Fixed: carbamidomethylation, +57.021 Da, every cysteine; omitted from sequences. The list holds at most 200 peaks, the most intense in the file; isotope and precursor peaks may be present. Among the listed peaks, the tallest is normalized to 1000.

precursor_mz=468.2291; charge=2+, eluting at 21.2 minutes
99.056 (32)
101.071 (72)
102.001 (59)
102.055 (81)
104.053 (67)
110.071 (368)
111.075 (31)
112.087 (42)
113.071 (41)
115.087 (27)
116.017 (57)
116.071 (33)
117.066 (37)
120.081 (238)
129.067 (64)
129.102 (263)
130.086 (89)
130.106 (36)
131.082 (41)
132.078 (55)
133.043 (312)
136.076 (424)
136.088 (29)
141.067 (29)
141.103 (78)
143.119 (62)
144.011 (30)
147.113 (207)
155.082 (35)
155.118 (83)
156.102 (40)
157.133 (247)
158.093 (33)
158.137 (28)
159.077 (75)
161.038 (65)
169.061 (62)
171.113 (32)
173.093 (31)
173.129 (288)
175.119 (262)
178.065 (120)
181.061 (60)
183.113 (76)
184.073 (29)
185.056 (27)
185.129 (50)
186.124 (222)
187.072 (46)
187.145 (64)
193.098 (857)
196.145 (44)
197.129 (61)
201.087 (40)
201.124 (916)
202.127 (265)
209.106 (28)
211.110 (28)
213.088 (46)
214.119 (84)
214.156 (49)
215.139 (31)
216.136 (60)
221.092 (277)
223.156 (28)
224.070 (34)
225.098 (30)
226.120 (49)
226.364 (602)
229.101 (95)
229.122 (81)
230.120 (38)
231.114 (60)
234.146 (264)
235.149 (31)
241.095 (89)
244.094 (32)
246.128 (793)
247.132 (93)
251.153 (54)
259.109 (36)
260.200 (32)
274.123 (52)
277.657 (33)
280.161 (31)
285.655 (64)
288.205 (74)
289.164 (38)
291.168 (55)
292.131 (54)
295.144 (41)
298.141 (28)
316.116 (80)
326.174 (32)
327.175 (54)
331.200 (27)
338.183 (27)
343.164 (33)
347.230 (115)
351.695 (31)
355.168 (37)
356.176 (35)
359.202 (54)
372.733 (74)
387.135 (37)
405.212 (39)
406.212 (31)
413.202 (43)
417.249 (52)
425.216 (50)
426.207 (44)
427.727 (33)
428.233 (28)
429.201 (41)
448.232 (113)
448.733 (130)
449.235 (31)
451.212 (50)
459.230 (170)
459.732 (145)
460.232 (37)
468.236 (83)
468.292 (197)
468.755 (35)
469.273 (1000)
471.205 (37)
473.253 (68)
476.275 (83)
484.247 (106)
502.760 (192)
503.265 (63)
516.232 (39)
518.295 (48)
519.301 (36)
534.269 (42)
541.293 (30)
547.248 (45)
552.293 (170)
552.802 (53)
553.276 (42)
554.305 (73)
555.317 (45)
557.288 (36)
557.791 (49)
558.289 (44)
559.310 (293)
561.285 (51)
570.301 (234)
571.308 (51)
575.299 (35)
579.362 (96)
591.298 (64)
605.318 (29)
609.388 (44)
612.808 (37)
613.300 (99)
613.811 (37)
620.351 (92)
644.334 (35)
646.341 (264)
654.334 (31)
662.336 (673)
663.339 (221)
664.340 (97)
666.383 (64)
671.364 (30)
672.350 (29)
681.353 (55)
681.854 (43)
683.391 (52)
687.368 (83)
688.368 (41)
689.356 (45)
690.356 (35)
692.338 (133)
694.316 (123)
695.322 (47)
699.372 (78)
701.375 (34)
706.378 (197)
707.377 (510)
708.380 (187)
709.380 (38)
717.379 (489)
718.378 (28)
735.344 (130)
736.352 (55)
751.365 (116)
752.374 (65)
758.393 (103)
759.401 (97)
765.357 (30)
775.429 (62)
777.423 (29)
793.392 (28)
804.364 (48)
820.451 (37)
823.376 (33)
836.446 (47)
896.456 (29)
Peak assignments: 147.113 y1, 234.146 y2, 347.230 y3, 476.275 y4, 605.318 y5, 662.336 y6, 775.429 y7, 274.123 b2, 129.102 y1-H2O, 130.086 y1-NH3, 216.136 y2-H2O, 644.334 y6-H2O, 758.393 y7-NH3, 133.043 a1, 246.128 a2, 459.230 precursor-H2O^2, 102.055 immonium E, 130.106 y1-H2O+i, 235.149 y2+i, 247.132 a2+i, 459.732 precursor-H2O^2+i, 460.232 precursor-H2O^2+2i, 663.339 y6+i, 664.340 y6+2i, 759.401 y7-NH3+i
ID: CIGEELSK (confident, 99%)
PTMs: only the fixed ones
Molecular formula: C38H66N10O15S
Calculated monoisotopic mass: 934.4430 Da
Precursor mass error: +0.7 ppm
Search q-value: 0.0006
Protein's organism: Homo sapiens

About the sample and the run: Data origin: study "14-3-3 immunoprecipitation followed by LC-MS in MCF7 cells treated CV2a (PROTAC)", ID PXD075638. Material from Homo sapiens was analysed. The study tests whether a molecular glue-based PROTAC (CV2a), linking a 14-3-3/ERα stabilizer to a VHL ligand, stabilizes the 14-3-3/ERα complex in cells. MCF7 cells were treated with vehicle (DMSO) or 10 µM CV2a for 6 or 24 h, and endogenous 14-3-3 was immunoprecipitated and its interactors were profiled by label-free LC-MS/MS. Sample conditions: strain: MCF7; material: cells; extract: pan-14-3-3 immunoprecipitation. Proteins were subjected to digestion with trypsin. Mass spectrometer: Orbitrap Exploris 480. Fragmentation method: HCD.